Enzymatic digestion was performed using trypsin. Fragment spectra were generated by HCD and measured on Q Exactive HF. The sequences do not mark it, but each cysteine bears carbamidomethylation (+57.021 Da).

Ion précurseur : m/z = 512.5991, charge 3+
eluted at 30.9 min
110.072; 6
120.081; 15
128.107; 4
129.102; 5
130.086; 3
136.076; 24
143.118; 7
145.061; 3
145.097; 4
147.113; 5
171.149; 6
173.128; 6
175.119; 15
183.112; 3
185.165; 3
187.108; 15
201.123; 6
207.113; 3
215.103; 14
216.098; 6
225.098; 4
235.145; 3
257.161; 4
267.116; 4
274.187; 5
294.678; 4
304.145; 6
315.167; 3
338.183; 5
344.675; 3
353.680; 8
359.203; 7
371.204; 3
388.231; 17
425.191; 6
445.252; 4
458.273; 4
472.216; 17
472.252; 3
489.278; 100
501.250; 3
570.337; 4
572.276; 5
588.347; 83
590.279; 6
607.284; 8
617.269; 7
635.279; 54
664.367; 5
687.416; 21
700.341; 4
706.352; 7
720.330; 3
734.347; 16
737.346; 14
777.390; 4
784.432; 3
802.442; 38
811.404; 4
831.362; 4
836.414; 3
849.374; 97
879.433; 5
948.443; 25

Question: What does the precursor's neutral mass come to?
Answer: 1534.775 Da [(m/z − 1.00728) × 3].

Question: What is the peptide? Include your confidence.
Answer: ERGEYVDVVTNVR (prob. 99%)

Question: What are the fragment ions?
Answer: y4 = 489.278, b7 = 849.374, y5 = 588.347, b5 = 635.279, y7 = 802.442, b8 = 948.443, immonium Y = 136.076, y6 = 687.416, y3 = 388.231, b4 = 472.216, b6 = 734.347, internal VD-CO = 187.108, y1 = 175.119, internal VD = 215.103, a5 = 607.284, a6 = 706.352, b5-H2O = 617.269, internal VT = 201.123, internal VT-CO = 173.128, internal TN = 216.098, b7++ = 425.191, y2 = 274.187, y2-NH3 = 257.161, b7-H2O = 831.362, y5++ = 294.678, y5-H2O = 570.337, y4-NH3 = 472.252, internal VTN = 315.167, y7-H2O = 784.432, internal VT-H2O = 183.112, y3-NH3 = 371.204

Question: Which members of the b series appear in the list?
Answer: b4, b5, b6, b7 and b8.